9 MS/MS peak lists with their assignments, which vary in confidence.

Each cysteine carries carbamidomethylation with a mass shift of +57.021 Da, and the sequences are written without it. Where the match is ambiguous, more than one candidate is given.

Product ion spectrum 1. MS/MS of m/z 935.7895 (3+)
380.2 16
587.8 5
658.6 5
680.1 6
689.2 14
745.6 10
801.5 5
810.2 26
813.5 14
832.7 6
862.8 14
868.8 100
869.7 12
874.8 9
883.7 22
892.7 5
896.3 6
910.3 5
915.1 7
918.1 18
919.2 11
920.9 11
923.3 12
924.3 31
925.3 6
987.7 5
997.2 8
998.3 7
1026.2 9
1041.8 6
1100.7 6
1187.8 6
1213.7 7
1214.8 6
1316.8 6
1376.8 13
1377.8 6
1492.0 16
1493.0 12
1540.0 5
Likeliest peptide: SDFRVHTFQEEIEFVQGLNHSTGK (highly likely, 90%)
Explained peaks:
745.6 → b12++
810.2 → b13++
813.5 → y8
868.8 → y22+++
874.8 → b14-H2O++ or b14-NH3++
883.7 → b14++
997.2 → b16++
1187.8 → y11
1316.8 → y12
1376.8 → b11
1377.8 → b11 isotope

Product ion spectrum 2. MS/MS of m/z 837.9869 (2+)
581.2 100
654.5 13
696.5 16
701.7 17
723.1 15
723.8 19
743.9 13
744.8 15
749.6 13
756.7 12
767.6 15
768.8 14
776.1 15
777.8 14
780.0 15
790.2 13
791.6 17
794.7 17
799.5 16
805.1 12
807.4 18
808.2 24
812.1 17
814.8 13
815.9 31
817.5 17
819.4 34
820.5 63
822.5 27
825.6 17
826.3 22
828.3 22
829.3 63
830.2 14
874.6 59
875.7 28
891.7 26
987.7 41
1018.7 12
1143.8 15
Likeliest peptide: GLNTEGVLPGPLRVPR (about even, 60%)
Explained peaks:
581.2 → y11++
794.7 → y7
829.3 → precursor-H2O++
891.7 → y8

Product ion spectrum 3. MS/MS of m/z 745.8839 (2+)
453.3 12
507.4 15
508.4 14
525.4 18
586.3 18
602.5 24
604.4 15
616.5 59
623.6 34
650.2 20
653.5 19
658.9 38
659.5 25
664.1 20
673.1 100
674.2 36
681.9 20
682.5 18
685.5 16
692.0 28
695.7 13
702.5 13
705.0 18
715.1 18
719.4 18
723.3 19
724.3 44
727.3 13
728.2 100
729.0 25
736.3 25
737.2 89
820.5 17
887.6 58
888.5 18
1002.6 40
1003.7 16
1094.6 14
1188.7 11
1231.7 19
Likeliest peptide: SGTGSVDYAKQHIK (almost certain, 99%)
Explained peaks:
507.4 → y4-H2O
525.4 → y4
604.4 → b7
616.5 → b12++
623.6 → y11++
653.5 → y5
673.1 → b13++
702.5 → y13++
724.3 → y6
737.2 → precursor-H2O++
820.5 → b9-H2O
887.6 → y7
888.5 → y7 isotope
1002.6 → y8
1003.7 → y8 isotope
1094.6 → b11
1188.7 → y10
1231.7 → b12

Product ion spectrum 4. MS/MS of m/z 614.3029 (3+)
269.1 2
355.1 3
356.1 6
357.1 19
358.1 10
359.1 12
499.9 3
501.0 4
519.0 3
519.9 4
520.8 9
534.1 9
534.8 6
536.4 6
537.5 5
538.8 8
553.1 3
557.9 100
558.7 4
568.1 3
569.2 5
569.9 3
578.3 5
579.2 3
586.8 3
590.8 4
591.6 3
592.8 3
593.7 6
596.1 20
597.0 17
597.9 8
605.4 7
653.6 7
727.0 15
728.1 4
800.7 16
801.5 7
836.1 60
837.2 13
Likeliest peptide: AVAFM[Oxidation]M[Oxidation]DDALLAGERAK (highly likely, 90%)
Explained peaks:
357.1 → y3-NH3
534.1 → y14+++
536.4 → b5
557.9 → y15+++
653.6 → y12++
727.0 → y13++
800.7 → y14++
836.1 → y15++

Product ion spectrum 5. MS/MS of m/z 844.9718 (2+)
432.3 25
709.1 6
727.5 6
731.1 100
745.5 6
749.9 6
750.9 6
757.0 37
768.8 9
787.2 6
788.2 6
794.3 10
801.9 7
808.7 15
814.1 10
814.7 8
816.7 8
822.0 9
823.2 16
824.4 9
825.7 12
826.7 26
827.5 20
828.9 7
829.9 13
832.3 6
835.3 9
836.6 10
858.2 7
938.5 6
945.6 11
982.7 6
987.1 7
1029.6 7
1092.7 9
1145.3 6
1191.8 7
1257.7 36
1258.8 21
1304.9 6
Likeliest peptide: IDRLVFSITPDASVR (almost certain, 99%)
Explained peaks:
432.3 → y4
731.1 → y13++
745.5 → y7
945.6 → y9
1092.7 → y10
1191.8 → y11
1257.7 → b11
1258.8 → b11 isotope

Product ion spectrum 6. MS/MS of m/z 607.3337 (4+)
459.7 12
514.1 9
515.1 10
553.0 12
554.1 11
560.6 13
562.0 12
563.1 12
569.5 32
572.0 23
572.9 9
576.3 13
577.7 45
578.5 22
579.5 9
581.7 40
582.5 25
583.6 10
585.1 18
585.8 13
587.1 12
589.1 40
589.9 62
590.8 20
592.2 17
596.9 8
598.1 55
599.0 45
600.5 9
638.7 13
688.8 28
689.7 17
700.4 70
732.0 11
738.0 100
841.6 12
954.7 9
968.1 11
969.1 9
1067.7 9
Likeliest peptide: SKIYEDNSLTIGHTPLVRLNR (highly likely, 90%)
Explained peaks:
576.3 → b10++
581.7 → y10++
638.7 → y11++
688.8 → y12++
700.4 → y18+++
738.0 → y19+++
968.1 → y17++

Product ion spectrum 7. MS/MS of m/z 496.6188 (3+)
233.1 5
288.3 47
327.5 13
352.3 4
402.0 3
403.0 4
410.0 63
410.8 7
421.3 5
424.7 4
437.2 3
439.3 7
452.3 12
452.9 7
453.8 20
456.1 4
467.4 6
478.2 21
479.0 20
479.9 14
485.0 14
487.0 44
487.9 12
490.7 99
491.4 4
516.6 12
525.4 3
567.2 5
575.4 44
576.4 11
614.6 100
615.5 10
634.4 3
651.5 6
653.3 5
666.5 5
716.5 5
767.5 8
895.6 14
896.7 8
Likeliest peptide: EMPVKVTKPGFVR (almost certain, 99%)
Explained peaks:
233.1 → a2
288.3 → y5++
352.3 → y6++
410.0 → y11+++
421.3 → y3
452.3 → y8++
453.8 → y12+++
478.2 → y4
490.7 → precursor-H2O+++
516.6 → y9++
525.4 → b10-H2O++
575.4 → y5
576.4 → y5 isotope
614.6 → y11++

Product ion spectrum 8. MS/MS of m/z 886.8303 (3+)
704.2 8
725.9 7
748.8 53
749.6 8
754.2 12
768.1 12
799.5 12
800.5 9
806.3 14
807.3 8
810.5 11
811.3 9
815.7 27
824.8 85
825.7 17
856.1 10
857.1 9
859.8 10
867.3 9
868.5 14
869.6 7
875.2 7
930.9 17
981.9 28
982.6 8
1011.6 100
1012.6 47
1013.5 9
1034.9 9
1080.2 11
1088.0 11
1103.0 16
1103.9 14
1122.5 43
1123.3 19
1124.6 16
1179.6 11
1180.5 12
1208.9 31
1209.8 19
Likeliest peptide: WNDPAITKLNPGVKLPDQNIAVVR (highly likely, 90%)
Explained peaks:
704.2 → b13++
748.8 → y21+++
768.1 → b14++
799.5 → y7
810.5 → y15++
815.7 → b15-H2O++
824.8 → b15++
867.3 → y16++
930.9 → b17++ or y17++
981.9 → y18++
1011.6 → y9
1012.6 → y9 isotope
1122.5 → y21++
1124.6 → y10
1179.6 → y22++

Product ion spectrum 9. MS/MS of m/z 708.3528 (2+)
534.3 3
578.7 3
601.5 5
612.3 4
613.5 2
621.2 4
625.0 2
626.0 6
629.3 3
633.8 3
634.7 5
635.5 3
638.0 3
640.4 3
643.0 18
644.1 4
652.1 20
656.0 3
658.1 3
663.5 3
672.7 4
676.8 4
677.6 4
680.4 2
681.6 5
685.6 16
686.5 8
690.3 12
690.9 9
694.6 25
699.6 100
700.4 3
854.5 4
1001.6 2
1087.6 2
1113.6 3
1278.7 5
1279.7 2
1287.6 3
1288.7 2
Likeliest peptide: unknown

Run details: Proteins were digested with trypsin. The fragmentation method was CID, and the measurements were made on LTQ Orbitrap Elite. Low-resolution MS/MS; allow 0.5 m/z on fragment masses.